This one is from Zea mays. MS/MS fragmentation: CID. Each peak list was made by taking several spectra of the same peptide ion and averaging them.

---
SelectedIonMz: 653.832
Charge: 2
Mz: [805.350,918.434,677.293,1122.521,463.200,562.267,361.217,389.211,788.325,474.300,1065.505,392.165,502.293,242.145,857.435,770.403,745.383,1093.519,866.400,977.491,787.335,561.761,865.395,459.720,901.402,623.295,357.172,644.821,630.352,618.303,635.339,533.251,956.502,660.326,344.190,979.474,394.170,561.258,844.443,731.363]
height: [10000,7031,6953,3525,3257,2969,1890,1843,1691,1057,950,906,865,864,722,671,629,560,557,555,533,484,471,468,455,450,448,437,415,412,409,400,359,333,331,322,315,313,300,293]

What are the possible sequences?
ALGFLQDVAC[Carbamidomethyl]GR
Confidence: 99%

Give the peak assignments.
b_3 at 242.145; int LQD at 357.172; a_4 at 361.217; b_4 at 389.211; y_3 at 392.165; y_7-18^2 at 394.170; y_8^2 at 459.720; y_4 at 463.200; a_5 at 474.300; b_5 at 502.293; y_9^2 at 533.251; y_10^2 at 561.761; y_5 at 562.267; y_11^2 at 618.303; b_6 at 630.352; precursor-18^2 at 644.821; y_6 at 677.293; b_7 at 745.383; y_7-18 at 787.335; y_7-17 at 788.325; y_7 at 805.350; b_8 at 844.443; y_8-17 at 901.402; y_8 at 918.434; y_9 at 1065.505; y_10 at 1122.521